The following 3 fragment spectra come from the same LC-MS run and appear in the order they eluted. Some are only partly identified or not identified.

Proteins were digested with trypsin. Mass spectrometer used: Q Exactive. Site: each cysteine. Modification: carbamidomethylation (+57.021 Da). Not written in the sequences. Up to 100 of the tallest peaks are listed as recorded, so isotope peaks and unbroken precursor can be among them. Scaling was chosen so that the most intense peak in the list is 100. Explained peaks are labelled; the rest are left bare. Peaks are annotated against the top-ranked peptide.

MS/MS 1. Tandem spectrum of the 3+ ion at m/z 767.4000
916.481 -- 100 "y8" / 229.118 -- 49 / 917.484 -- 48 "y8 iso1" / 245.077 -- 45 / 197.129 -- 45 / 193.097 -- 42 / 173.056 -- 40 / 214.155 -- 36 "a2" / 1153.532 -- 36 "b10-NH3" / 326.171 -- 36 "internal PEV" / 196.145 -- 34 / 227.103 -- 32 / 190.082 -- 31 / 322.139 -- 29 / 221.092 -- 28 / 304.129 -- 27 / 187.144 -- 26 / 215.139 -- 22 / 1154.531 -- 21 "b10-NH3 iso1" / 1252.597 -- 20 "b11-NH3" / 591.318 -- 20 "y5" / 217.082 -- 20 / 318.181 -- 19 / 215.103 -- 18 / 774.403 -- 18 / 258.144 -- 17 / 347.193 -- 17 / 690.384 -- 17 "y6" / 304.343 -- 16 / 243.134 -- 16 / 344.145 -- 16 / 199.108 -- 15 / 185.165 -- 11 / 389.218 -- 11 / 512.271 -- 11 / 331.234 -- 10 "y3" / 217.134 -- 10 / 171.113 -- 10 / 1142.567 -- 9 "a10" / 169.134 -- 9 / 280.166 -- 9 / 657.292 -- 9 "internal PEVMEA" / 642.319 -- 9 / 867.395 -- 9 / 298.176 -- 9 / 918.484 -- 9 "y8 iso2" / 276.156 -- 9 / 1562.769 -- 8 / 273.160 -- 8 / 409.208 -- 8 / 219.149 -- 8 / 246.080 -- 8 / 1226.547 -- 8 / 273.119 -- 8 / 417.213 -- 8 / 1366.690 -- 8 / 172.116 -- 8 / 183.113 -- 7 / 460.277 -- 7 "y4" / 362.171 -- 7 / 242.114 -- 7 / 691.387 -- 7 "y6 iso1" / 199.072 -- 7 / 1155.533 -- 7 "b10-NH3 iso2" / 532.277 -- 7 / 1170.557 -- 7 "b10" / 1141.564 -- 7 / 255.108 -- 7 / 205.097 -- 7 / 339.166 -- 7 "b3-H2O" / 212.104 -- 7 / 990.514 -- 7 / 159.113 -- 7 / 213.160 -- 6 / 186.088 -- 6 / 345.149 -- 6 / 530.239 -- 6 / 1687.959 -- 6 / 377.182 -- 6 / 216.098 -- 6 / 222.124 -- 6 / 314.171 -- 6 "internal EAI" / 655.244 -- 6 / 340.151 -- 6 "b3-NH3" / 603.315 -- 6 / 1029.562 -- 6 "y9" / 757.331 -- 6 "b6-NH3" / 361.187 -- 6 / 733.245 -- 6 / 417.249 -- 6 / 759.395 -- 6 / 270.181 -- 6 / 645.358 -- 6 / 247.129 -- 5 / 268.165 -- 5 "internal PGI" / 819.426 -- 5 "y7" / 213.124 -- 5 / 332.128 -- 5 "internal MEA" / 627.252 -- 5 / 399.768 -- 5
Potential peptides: {"QLDTCRPGIEVLPEVMEAIK picked at isotope +2": "fairly high, 85%", "something else": "very low, 15%"}

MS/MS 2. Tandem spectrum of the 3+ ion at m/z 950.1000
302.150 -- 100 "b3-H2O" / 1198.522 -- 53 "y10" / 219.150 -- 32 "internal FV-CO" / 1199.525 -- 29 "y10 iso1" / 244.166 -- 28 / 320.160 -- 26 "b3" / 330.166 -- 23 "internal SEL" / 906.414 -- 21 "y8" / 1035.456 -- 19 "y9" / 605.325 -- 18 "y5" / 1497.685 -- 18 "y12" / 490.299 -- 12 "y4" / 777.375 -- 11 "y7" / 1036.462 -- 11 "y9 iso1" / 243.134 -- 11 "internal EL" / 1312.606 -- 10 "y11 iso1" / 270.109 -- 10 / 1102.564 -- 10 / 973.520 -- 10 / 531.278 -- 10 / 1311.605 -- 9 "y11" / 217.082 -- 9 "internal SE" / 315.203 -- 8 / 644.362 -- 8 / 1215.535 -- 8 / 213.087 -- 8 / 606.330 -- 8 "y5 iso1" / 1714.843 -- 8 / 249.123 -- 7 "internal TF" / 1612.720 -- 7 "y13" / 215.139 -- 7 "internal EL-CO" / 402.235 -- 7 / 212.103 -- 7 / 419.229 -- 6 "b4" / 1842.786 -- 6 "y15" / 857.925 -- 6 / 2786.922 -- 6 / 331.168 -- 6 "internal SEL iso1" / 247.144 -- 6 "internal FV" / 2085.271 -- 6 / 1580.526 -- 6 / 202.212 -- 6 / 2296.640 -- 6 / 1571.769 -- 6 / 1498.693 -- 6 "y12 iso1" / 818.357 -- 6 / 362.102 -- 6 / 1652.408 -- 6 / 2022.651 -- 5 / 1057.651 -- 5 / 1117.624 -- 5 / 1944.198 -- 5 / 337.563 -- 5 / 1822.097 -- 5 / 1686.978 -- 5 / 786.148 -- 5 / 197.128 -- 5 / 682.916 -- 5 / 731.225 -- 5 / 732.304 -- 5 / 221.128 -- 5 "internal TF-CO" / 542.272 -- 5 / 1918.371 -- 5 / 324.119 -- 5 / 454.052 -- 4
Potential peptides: {"ATFVSELEQTEDWLYEEGDDQSKK picked at isotope +1": "fairly high, 95%"}

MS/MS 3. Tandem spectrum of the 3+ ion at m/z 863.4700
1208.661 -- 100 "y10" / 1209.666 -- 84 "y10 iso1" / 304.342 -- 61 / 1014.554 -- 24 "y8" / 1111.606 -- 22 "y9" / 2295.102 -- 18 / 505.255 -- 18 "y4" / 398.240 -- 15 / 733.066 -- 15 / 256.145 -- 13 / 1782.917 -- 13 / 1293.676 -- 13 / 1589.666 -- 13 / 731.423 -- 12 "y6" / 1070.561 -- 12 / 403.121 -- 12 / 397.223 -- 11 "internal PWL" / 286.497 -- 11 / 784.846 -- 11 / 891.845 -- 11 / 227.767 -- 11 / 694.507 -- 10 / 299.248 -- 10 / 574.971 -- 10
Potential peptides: {"TALGMPIGPNSQLVPPPWLIAMQR picked at isotope +1": "low, 60%", "something else": "low, 40%"}